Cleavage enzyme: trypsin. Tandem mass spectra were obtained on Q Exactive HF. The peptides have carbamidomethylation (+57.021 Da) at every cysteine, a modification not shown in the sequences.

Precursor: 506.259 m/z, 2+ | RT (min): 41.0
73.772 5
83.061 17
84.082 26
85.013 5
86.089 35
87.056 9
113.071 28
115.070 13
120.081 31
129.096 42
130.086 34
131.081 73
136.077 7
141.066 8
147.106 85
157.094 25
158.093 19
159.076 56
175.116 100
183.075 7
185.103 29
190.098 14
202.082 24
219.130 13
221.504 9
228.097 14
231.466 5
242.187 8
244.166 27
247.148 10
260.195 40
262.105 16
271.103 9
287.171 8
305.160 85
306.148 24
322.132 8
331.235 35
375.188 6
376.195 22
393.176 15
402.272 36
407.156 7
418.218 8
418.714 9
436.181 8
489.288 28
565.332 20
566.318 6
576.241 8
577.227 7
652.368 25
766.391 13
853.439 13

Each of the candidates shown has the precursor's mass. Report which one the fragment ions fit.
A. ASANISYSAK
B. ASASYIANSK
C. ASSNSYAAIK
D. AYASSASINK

Choice C (ASSNSYAAIK).

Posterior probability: 99%
Peaks accounted for: imm. K-NH3 at 84.082; imm. N at 87.056; y1-NH3 at 130.086; a2 at 131.081; imm. Y at 136.077; b2-H2O at 141.066; b2 at 159.076; b3-H2O at 228.097; y2-H2O at 242.187; y2 at 260.195; y3 at 331.235; y7-NH3++ at 375.188; int SYAA at 393.176; y4 at 402.272; y8-H2O++ at 418.218; y8-NH3++ at 418.714; int NSYA at 436.181; y5 at 565.332; y6 at 652.368; y8 at 853.439